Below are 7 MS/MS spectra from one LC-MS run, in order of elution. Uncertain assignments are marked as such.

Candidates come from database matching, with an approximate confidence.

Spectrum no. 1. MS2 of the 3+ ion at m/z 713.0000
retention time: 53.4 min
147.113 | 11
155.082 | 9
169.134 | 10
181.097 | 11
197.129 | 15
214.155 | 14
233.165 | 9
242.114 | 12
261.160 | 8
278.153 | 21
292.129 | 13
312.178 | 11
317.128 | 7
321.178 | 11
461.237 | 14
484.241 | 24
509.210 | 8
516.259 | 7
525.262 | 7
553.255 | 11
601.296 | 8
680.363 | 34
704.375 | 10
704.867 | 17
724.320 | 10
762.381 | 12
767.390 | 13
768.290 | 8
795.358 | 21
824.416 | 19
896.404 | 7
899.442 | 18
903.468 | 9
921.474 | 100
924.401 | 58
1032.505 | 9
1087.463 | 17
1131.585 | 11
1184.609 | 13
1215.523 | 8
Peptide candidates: {"GVC[Carbamidomethyl]VHGNAEYQPGSPVYSSK isolated at M+1": "probable, 90%"}
Peak identities:
921.474	y9
924.401	b9
680.363	y6
484.241	y4
795.358	b8
824.416	y8
1087.463	b10
197.129	internal PV
461.237	y9++
292.129	internal YQ
767.390	y7
242.114	internal PGS
321.178	y3
147.113	y1
553.255	b5
724.320	b7
169.134	internal PV-CO
155.082	internal PG
1032.505	y10-NH3
601.296	internal PGSPVY
1215.523	b11
317.128	b3
525.262	a5
896.404	a9
516.259	y10-H2O++

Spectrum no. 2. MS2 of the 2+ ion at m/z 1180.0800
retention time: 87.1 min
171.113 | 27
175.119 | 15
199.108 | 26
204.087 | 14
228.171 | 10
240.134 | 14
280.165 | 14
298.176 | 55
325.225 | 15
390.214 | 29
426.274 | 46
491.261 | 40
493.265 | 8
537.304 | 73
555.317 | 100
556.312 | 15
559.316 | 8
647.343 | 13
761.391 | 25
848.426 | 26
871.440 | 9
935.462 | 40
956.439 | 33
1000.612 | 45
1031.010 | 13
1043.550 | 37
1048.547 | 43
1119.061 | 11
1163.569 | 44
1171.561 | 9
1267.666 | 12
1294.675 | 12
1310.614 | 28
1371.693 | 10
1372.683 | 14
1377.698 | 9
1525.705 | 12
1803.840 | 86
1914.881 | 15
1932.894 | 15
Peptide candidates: {"TPVKEPNSENVDISSGGGVTGWK isolated at M+1": "probable, 90%"}
Peak identities:
555.317	b5
1803.840	y18
537.304	b5-H2O
298.176	b3
426.274	b4
1163.569	y12
1048.547	y11
491.261	y4
935.462	y10
390.214	y3
1310.614	b12
171.113	a2
848.426	y9
199.108	b2
761.391	y8
1932.894	y19
1914.881	y19-H2O
325.225	internal PVK
280.165	b3-H2O
647.343	y6
1031.010	y20++
228.171	internal VK

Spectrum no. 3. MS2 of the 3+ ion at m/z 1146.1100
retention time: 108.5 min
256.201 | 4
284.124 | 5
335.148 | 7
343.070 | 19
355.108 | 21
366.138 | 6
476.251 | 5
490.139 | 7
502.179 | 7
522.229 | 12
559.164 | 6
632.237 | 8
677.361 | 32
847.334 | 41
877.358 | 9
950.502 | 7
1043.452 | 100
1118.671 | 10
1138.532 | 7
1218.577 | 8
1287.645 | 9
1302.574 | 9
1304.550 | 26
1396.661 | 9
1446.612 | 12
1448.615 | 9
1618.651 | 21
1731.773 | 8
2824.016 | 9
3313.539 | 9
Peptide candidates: {"[Acetyl]-M[Oxidation]DGC[Carbamidomethyl]FC[Carbamidomethyl]PEGTVYDDIGDSGC[Carbamidomethyl]VPVSQC[Carbamidomethyl]HC[Carbamidomethyl]R": "probable, 90%"}
Peak identities:
1043.452	y8
847.334	y6
1304.550	y23++
1618.651	y14
1446.612	y12
522.229	y8++
1302.574	y10
632.237	y4
335.148	y2
284.124	internal PEG

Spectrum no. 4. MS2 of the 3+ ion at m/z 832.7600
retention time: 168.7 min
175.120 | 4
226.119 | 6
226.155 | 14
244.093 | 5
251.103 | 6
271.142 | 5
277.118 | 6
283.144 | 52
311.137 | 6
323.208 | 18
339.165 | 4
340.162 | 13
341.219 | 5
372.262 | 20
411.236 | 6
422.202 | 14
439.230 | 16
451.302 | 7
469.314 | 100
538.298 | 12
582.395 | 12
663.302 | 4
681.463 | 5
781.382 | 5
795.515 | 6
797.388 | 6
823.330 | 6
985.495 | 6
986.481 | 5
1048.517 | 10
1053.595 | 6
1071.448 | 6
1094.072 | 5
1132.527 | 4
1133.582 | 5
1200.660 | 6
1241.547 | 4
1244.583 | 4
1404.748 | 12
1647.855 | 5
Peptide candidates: {"YFPAGNVVNEGFFEENVLPPKK isolated at M+1": "probable, 90%"}
Peak identities:
469.314	y4
283.144	a2
372.262	y3
323.208	internal PPK
439.230	internal PAGNV
226.155	internal PK
340.162	internal PAGN
582.395	y5
1404.748	y12
538.298	internal PAGNVV
451.302	y4-H2O
277.118	internal FE
1053.595	y9
1200.660	y10
311.137	b2
795.515	y7
226.119	internal PAG
271.142	internal GNV
681.463	y6
1647.855	y14
244.093	internal NE

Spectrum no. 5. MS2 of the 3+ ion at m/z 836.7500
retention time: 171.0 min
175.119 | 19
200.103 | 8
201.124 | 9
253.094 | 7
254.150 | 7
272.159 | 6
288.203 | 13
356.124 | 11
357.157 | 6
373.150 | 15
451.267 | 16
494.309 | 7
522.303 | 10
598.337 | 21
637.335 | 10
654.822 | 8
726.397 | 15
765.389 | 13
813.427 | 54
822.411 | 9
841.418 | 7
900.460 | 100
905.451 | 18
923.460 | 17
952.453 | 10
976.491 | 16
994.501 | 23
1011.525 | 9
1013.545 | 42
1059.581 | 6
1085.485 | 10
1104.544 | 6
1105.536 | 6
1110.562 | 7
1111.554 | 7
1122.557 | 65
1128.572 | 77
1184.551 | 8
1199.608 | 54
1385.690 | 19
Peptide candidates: {"AVTLHDQGTAQWADLSSQFYLR isolated at M+1": "probable, 90%"}
Peak identities:
900.460	y7
1128.572	y9
1122.557	b11
813.427	y6
1199.608	y10
1013.545	y8
994.501	b10
598.337	y4
1385.690	y11
175.119	y1
905.451	b9-H2O
923.460	b9
976.491	b10-H2O
451.267	y3
726.397	y5
373.150	internal WAD
765.389	b7
288.203	y2
637.335	b6
522.303	b5
822.411	b8
201.124	internal VT
200.103	internal AQ
654.822	b12++
253.094	internal HD
254.150	b3-H2O
1111.554	y9-NH3
494.309	a5
1110.562	y9-H2O
1105.536	b11-NH3
272.159	b3
1104.544	b11-H2O

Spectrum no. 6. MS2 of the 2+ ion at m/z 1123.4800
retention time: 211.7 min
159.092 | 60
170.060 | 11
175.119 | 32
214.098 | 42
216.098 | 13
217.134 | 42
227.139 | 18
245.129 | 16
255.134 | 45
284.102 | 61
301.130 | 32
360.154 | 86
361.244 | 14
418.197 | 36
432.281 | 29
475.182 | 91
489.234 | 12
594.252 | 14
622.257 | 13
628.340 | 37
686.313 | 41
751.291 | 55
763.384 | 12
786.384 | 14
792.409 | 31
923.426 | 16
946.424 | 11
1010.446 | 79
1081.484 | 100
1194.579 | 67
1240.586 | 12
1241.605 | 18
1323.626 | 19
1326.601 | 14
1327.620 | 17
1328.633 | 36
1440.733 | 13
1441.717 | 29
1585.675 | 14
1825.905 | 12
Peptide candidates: {"WNPFDDFEIASC[Carbamidomethyl]SEDATIK isolated at M+1": "likely, 80%", "WN[Deamidated]PFDDFEIASC[Carbamidomethyl]SEDATIK": "unlikely, 5%"}
Peak identities, taking the likeliest candidate:
1081.484	y10
475.182	internal PFDD
360.154	internal PFD
1010.446	y9
1194.579	y11
284.102	b2-NH3
159.092	Imm-W
751.291	internal PFDDFE
301.130	b2
432.281	y4
1323.626	y12
361.244	y3
763.384	y7

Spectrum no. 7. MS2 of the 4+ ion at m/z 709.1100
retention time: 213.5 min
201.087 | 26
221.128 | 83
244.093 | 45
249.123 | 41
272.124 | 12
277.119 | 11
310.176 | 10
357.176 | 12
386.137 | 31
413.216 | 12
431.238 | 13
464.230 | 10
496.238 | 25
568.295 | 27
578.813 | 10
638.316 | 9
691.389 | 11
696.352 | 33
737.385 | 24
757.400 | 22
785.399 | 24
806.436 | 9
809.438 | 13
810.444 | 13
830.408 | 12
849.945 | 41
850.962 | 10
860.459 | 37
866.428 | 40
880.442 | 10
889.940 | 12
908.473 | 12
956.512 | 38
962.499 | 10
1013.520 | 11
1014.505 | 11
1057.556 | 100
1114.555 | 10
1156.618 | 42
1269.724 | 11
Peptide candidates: {"TFAEAAGSGETLSVDQLVTFLQHQQR": "probable, 90%"}
Peak identities:
1057.556	y8
221.128	a2
244.093	internal DQ
1156.618	y9
249.123	b2
849.945	y14++
956.512	y7
696.352	y5
568.295	y4
201.087	internal AE
431.238	y3
809.438	y6
357.176	internal DQL
272.124	internal AEA
1269.724	y10
578.813	y9++
806.436	y13++

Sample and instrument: Source species: Homo sapiens. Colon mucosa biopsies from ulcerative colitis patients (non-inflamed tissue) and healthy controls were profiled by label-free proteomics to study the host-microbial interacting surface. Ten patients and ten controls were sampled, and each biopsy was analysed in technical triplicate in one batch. Recorded for this sample: material: colon mucosa biopsy (sigmoid); clinical group: healthy control; method: nanoLC C18, Q Exactive Plus, positive DDA, label-free. Protease used: trypsin. The fragmentation method was HCD.